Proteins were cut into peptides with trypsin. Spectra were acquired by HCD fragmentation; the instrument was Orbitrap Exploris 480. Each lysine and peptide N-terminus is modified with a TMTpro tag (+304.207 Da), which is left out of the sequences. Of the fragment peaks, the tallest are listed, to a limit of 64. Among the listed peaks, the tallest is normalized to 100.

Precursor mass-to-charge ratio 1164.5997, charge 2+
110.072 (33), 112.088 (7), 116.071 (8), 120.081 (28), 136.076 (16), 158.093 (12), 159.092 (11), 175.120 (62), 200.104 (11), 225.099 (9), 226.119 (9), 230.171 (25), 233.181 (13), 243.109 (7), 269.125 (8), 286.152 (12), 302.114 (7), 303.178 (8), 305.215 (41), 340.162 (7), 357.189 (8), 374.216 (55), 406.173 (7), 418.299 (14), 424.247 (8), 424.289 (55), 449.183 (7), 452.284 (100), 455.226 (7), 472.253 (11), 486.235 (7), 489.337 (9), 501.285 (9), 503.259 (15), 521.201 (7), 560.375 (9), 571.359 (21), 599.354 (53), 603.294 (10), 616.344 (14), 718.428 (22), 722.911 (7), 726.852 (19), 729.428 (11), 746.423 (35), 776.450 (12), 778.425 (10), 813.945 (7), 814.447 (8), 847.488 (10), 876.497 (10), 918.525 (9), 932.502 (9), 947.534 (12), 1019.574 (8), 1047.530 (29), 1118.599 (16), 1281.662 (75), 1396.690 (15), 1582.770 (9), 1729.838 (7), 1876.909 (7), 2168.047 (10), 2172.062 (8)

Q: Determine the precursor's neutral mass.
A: Computed: 2327.185 Da. Method: (m/z − 1.00728) × 2.

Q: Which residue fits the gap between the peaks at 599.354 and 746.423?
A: Between the peaks lies a gap of 147.069, matching phenylalanine (F), for which the residue mass is 147.068.

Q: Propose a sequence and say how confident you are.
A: FFFWDYGNAFLLEAQR, confident, 99%

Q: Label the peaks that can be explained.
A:
112.088 immonium R-17
120.081 immonium F
136.076 immonium Y
158.093 y(1)-17
159.092 immonium W
175.120 y(1)
200.104 internal-AQ
243.109 internal-GNA
286.152 y(2)-17
302.114 internal-WD
303.178 y(2)
305.215 whole tag
357.189 y(3)-17
374.216 y(3)
406.173 internal-YGNA
424.289 a(1)
449.183 internal-FWD
452.284 b(1)
486.235 y(4)-17
503.259 y(4)
571.359 a(2)
599.354 b(2)
616.344 y(5)
718.428 a(3)
729.428 y(6)
746.423 b(3)
876.497 y(7)
932.502 b(4)
947.534 y(8)
1047.530 b(5)
1118.599 y(10)
1281.662 y(11)
1396.690 y(12)
1582.770 y(13)
1729.838 y(14)
1876.909 y(15)
Looks chimeric with: LAASEAATAISHQAIQILGGMGYVTEMPAER, charge 3, m/z 1164.28; its peaks: y(4) 472.253, b(2) 489.337, b(3) 560.375, y(5) 603.294, b(5) 776.450, b(6) 847.488, b(7) 918.525, b(8) 1019.574